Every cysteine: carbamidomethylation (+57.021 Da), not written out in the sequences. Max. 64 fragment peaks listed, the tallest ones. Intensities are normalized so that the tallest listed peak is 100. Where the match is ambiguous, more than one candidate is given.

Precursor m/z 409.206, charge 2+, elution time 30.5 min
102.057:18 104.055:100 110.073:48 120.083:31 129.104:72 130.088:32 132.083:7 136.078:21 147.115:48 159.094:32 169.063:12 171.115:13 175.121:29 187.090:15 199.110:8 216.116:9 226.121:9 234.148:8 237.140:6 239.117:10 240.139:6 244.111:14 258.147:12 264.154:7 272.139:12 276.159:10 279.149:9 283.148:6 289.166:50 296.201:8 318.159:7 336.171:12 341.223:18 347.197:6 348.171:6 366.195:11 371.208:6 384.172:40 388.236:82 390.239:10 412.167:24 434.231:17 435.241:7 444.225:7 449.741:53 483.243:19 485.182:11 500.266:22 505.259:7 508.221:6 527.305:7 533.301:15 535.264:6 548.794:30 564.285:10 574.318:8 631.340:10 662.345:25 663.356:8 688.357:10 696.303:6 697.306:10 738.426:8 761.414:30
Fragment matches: y1 175.121 | y2 289.166 | y3 388.236 | y4 574.318 | y5 631.340 | y6 688.357 | y2-17 272.139 | y3-17 371.208 | y4-17^2 279.149 | y6-17^2 336.171 | b2-18 169.063 | b4-18 412.167 | a1 102.057 | imm. W 159.094
Proposed peptide: EGGWVNR (prob. 0.99)
PTMs: none; Theoretical neutral mass: 816.3879 Da; Share of listed intensity explained: 26%; Bond coverage: 6 of 6; Protein: Glycoside hydrolase family 1 protein (RAK27_00820, A0AAW9JNN0); Neutral mass: 816.397 Da; Order not shown by the fragments: none
Apparently also in the isolation window: MPTHVEVSAEK/3 at m/z 409.88, with y1 147.115 | y2 276.159 | y3 347.197 | y4 434.231 | y5 533.301 | y6 662.345 | y7 761.414

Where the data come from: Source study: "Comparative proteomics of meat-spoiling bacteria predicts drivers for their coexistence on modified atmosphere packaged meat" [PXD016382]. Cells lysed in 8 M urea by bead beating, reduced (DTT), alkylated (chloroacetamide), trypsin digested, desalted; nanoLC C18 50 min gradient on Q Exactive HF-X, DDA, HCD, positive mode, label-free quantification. enzyme=trypsin. The spectra come from Q Exactive HF-X, and fragmentation was by HCD.